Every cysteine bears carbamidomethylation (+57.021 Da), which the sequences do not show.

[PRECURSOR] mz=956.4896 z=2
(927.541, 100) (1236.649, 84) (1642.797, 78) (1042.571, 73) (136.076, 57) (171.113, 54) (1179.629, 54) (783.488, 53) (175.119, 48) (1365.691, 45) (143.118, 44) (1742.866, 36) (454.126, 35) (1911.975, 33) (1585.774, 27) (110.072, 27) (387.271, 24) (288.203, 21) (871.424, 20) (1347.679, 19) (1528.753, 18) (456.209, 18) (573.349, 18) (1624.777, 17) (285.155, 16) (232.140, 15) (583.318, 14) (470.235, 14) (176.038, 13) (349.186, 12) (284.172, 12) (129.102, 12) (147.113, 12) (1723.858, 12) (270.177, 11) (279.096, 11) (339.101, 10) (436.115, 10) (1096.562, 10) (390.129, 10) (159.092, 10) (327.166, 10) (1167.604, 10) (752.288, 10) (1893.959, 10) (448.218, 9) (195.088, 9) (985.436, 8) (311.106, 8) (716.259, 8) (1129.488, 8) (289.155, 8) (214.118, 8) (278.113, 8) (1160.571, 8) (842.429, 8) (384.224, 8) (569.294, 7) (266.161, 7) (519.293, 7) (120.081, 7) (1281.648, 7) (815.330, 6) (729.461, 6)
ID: AVVGGYEGHDGSPLWVIR, confident, 99%
Monoisotopic mass: 1910.9639 Da; Share of listed intensity explained: 69%; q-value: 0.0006; From protein: Leukocyte receptor cluster member 8 homolog (LOC118269540, A0A2H1W923); Observed mass: 1910.965 Da
Peak labels:
110.072,imm. H
136.076,imm. Y
143.118,a2
159.092,imm. W
171.113,b2
175.119,y1
195.088,int. GH
214.118,int. VGG
278.113,int. GGY
288.203,y2
384.224,b5
387.271,y3
573.349,y4
783.488,y6
927.541,y8
985.436,b10
1042.571,y9
1129.488,b12
1179.629,y10
1236.649,y11
1347.679,y12-H2O
1365.691,y12
1528.753,y13
1585.774,y14
1624.777,b16
1642.797,y15
1723.858,y16-H2O
1911.975,precursor

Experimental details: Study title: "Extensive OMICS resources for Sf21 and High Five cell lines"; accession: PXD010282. The study covers Spodoptera frugiperda and Trichoplusia ni. Sample conditions: strain: Sf21; material: cells; extract: tryptic peptides, high pH reversed-phase prefractionated; method: MaxQuant Andromeda peak list, HCD FTMS. Proteins were digested with trypsin. Note that fragments of known charge are reported as if singly charged.